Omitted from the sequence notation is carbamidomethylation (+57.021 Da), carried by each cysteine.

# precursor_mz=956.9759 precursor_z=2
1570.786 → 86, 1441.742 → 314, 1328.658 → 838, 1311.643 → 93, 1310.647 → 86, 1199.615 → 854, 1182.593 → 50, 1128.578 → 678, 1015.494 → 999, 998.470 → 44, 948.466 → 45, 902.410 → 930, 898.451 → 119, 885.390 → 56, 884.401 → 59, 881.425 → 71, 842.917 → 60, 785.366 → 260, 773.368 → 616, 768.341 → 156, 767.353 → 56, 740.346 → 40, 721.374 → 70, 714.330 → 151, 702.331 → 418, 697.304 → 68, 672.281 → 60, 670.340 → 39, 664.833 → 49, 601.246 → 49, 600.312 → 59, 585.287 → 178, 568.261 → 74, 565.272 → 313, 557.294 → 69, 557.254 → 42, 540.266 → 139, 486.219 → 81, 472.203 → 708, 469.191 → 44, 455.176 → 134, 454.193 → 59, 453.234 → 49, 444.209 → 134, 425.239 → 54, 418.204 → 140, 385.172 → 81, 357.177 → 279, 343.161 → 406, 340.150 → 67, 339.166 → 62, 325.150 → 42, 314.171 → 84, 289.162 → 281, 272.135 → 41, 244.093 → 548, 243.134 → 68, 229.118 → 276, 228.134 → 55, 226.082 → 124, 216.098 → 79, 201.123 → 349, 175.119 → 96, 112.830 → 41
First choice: DLNELQ[Deamidated]ALIEAHFENR - very high
Mods: deamidation on Q6 | Elemental formula: C83H129N23O29 | Calculated monoisotopic mass: 1911.9327 Da | Precursor mass error: +2.4 ppm | Organism: Homo sapiens | Observed mass: 1911.937 Da | Residues the ladder does not order: D1-L2
Assigned peaks:
y1	175.119
a2	201.123
internal NE-CO	216.098
internal NE-H2O	226.082
internal LN	228.134
b2	229.118
internal EL	243.134
internal NE	244.093
y2-NH3	272.135
y2	289.162
internal LQ[Deamidated]A	314.171
b3-H2O	325.150
internal LNE-H2O	339.166
b3	343.161
internal LNE	357.177
y3	418.204
a4	444.209
b4-H2O	454.193
b4-NH3	455.176
b4	472.203
internal NELQ[Deamidated]	486.219
a5	557.294
y4	565.272
b5-NH3	568.261
b5	585.287
y10++	600.312
y11++	664.833
b6-NH3	697.304
y5	702.331
b6	714.330
y12++	721.374
b7-H2O	767.353
b7-NH3	768.341
y6	773.368
b7	785.366
y14++	842.917
b8-NH3	881.425
y7-H2O	884.401
y7-NH3	885.390
b8	898.451
y7	902.410
p-NH3++	948.466
y8-NH3	998.470
y8	1015.494
y9	1128.578
y10-NH3	1182.593
y10	1199.615
y11-H2O	1310.647
y11-NH3	1311.643
y11	1328.658
y12	1441.742
y13	1570.786

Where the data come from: The specimen is from Homo sapiens. Conditions of this sample: material: right atrium biopsy; clinical group: mitral valve regurgitation; fraction: 7. Protein digestion was performed with trypsin. Acquisition details: instrument Q Exactive, fragmentation HCD.